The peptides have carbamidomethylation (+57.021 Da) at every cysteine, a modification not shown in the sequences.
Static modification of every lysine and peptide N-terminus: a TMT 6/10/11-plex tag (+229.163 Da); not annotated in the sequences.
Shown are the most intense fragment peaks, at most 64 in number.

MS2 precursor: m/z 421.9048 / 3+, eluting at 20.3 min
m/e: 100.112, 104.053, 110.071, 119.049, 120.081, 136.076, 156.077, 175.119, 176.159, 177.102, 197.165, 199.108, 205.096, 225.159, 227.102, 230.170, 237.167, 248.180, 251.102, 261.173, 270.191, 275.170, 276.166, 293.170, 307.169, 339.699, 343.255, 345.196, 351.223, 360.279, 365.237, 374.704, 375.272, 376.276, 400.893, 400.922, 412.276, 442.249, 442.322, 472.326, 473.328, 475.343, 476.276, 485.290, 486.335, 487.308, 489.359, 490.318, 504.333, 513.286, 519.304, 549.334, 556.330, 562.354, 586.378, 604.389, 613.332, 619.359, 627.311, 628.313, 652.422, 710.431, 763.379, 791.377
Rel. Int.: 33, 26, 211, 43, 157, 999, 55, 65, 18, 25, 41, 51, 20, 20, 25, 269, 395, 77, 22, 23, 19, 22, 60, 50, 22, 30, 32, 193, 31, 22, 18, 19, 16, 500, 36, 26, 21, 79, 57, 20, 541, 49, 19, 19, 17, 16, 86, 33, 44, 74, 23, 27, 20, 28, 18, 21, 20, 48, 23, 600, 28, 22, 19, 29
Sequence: DPADYPK (0.99)
Modifications: only the fixed ones
Error: +1.0 ppm
Share of listed intensity explained: 66%
Backbone bonds with an ion: 6 of 6
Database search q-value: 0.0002
Protein: corrinoid adenosyltransferase (DQK91_18305, A0A6P1ZF57)
Fragment annotation: immonium Y = 136.076, b4 = 628.313, y2 = 473.328, y1 = 376.276, y2^2 = 237.167, whole tag = 230.170, b1 = 345.196, b2 = 442.249, b3 = 513.286, y3-NH3 = 619.359, b5 = 791.377, a5 = 763.379, a3 = 485.290

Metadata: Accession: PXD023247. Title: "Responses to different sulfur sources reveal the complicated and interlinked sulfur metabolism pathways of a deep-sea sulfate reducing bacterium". The sample under study is from Oceanidesulfovibrio marinus. Recorded for this sample: run type: fraction series; strain: CS1; material: cells. Proteolysis: trypsin. Instrument = Q Exactive Plus; fragmentation = HCD.